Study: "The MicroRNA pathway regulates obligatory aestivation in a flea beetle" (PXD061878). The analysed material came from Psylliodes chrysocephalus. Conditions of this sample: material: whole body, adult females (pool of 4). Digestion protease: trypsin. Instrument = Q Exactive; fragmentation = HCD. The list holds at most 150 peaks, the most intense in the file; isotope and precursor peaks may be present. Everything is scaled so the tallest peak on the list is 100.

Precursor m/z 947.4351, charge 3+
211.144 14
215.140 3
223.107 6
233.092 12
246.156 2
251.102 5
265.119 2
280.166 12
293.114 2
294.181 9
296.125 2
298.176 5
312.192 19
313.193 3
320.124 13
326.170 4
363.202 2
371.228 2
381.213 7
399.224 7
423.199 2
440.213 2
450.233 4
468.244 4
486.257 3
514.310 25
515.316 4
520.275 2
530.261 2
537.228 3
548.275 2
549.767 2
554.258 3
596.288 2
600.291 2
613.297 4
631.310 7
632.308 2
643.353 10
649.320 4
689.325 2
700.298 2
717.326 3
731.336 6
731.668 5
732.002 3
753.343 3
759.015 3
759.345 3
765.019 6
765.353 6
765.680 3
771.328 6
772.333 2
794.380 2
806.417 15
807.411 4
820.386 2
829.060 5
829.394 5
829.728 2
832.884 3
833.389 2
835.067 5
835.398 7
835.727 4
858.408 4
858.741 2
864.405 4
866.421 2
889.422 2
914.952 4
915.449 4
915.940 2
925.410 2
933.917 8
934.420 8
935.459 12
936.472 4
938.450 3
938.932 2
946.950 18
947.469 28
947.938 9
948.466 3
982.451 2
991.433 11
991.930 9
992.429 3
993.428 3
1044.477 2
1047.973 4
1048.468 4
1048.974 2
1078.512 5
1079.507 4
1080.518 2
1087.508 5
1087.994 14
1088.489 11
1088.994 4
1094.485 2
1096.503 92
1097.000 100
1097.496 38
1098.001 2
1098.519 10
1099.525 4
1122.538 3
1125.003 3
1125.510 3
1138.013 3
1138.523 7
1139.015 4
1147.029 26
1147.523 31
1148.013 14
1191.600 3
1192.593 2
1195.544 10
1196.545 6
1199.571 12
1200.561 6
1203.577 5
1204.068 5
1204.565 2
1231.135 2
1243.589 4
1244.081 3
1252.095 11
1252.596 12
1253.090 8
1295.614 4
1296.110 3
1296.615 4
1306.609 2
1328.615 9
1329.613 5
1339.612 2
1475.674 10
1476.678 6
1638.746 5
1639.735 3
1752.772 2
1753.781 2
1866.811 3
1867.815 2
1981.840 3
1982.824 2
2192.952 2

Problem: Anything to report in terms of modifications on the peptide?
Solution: None to report.

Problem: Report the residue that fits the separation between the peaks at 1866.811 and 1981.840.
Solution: They sit 115.029 apart, and that matches aspartate (D) (residue mass 115.027).

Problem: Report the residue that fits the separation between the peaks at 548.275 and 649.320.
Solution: For a gap of 101.045, the match is threonine (T), with residue mass 101.048.

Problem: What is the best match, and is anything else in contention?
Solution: YSSPLTPIDNNYFETYEYEPNRK (very strong)

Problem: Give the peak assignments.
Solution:
  211.14 PL internal
  215.14 LT internal
  223.11 a2
  233.09 b2-H2O
  251.10 b2
  265.12 TY internal
  280.17 SPL-H2O internal
  293.11 YE internal
  294.18 PLT-H2O internal
  298.18 SPL internal
  312.19 PLT internal
  313.19 PLT internal isotope
  320.12 b3-H2O
  326.17 PID internal
  399.22 SPLT internal
  440.21 PIDN internal
  514.31 y4
  515.32 y4 isotope
  520.28 a5
  530.26 b5-H2O
  548.28 b5
  549.77 y8²⁺
  554.26 PIDNN internal
  600.29 y9²⁺
  631.31 b6-H2O
  632.31 b6-H2O isotope
  643.35 y5
  649.32 b6
  717.33 PIDNNY internal
  806.42 y6
  835.07 y20³⁺
  835.40 y20³⁺ isotope
  835.73 y20³⁺ 2nd isotope
  925.41 y14-NH3²⁺
  933.92 y14²⁺
  934.42 y14²⁺ isotope
  935.46 y7
  991.43 y15²⁺
  991.93 y15²⁺ isotope
  992.43 y15²⁺ 2nd isotope
  1047.97 y16²⁺
  1048.47 y16²⁺ isotope
  1048.97 y16²⁺ 2nd isotope
  1087.51 y17-H2O²⁺
  1087.99 y17-NH3²⁺
  1088.49 y17-NH3²⁺ isotope
  1088.99 y17-NH3²⁺ 2nd isotope
  1096.50 y17²⁺
  1097.00 y17²⁺ isotope
  1097.50 y17²⁺ 2nd isotope
  1098.00 y17²⁺ 3rd isotope
  1098.52 y8
  1099.53 y8 isotope
  1138.01 y18-H2O²⁺
  1138.52 y18-NH3²⁺
  1139.02 y18-NH3²⁺ isotope
  1147.03 y18²⁺
  1147.52 y18²⁺ isotope
  1199.57 y9
  1203.58 y19²⁺
  1243.59 y20-NH3²⁺
  1244.08 y20-NH3²⁺ isotope
  1252.10 y20²⁺
  1252.60 y20²⁺ isotope
  1253.09 y20²⁺ 2nd isotope
  1295.61 y21²⁺
  1296.11 y21²⁺ isotope
  1296.62 y21²⁺ 2nd isotope
  1328.62 y10
  1329.61 y10 isotope
  1475.67 y11
  1476.68 y11 isotope
  1638.75 y12
  1752.77 y13
  1753.78 y13 isotope
  1866.81 y14
  1867.82 y14 isotope
  1981.84 y15